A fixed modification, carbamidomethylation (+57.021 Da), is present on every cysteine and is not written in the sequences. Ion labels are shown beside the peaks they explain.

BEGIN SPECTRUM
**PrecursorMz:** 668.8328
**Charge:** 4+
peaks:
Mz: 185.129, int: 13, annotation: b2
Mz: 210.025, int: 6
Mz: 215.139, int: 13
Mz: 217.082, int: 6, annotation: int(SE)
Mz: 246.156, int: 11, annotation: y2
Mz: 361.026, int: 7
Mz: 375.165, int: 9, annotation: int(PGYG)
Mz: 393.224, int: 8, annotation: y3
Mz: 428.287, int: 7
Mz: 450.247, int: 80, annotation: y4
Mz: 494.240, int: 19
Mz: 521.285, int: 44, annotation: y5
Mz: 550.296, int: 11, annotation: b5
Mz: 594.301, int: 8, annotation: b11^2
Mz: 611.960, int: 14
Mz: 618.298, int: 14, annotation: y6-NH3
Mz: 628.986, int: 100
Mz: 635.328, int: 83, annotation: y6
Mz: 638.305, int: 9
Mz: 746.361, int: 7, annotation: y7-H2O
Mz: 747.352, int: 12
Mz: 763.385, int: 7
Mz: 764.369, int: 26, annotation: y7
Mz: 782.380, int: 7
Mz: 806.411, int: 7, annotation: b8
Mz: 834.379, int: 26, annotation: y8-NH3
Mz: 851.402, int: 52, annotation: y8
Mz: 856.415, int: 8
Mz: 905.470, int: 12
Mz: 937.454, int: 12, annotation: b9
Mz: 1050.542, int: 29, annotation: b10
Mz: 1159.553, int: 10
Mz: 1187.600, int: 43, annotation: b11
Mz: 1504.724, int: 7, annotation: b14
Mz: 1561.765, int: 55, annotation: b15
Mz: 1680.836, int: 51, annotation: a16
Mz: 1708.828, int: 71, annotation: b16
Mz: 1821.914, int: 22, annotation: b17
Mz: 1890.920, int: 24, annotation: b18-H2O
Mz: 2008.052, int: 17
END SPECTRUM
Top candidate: IAVEHGAQMIHPGYGFLSENAGFAR [very high]
Formula: C120H178N34O34S | Calculated mass: 2671.2965 Da | Precursor error: +2.1 ppm | Bonds covered: 16 of 24 | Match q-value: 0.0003 | Precursor neutral mass: 2671.302 Da | Residues the ladder does not order: I1-A2, V3-H5, G6-Q8, P12-Y14, A24-R25

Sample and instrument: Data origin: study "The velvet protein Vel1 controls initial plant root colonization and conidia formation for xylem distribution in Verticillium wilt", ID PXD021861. Biological source: Verticillium dahliae JR2. Experimental condition: strain: JR2; material: mycelium; medium: potato dextrose medium; time: 72 h growth; extract: GFP-Trap affinity pull-down. Proteolysis: trypsin. The data come from Q Exactive HF. Fragment peaks have been charge-reduced to 1+ wherever their charge could be determined.